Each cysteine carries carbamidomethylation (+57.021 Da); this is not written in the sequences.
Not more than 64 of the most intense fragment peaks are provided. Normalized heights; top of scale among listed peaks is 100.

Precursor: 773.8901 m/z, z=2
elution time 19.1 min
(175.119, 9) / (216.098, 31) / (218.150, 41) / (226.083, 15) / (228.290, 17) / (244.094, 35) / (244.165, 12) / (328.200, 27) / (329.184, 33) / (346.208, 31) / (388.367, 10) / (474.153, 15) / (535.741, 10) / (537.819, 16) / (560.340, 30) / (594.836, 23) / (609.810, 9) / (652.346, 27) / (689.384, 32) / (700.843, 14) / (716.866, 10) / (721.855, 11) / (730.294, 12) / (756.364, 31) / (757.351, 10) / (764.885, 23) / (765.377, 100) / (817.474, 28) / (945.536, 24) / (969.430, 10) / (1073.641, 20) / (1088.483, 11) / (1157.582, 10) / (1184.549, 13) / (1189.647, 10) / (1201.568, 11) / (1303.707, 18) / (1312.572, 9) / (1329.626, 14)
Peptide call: NEDDKQKETIQAK - 99%
Formula: C63H107N19O26 | Error: +1.4 ppm | Intensity explained: 81% | Cleavages seen: 12 of 12 | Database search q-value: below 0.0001 | Order not fixed by the main ion series: none
Assignments:
(175.119, 9) (?) / (216.098, 31) (a2) / (218.150, 41) (y2) / (226.083, 15) (b2-H2O) / (228.290, 17) (?) / (244.094, 35) (b2) / (244.165, 12) (?) / (328.200, 27) (y3-H2O) / (329.184, 33) (y3-NH3) / (346.208, 31) (y3) / (388.367, 10) (?) / (474.153, 15) (b4) / (535.741, 10) (b9-H2O(2+)) / (537.819, 16) (?) / (560.340, 30) (y5) / (594.836, 23) (y10(2+)) / (609.810, 9) (?) / (652.346, 27) (y11(2+)) / (689.384, 32) (y6) / (700.843, 14) (b12(2+)) / (716.866, 10) (y12(2+)) / (721.855, 11) (?) / (730.294, 12) (b6) / (756.364, 31) (?) / (757.351, 10) (?) / (764.885, 23) (prec-H2O(2+)) / (765.377, 100) (prec-NH3(2+)) / (817.474, 28) (y7) / (945.536, 24) (y8) / (969.430, 10) (b8-H2O) / (1073.641, 20) (y9) / (1088.483, 11) (b9) / (1157.582, 10) (?) / (1184.549, 13) (b10-NH3) / (1189.647, 10) (?) / (1201.568, 11) (b10) / (1303.707, 18) (y11) / (1312.572, 9) (?) / (1329.626, 14) (b11)

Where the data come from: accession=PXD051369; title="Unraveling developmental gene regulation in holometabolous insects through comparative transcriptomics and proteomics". The sample under study is from Bombyx mori. The sample: material: whole animal; time: pupa, day 3 post-pupation; stage: pupa. Protein digestion was performed with trypsin. The spectra come from Orbitrap Exploris 480, and fragmentation was by HCD.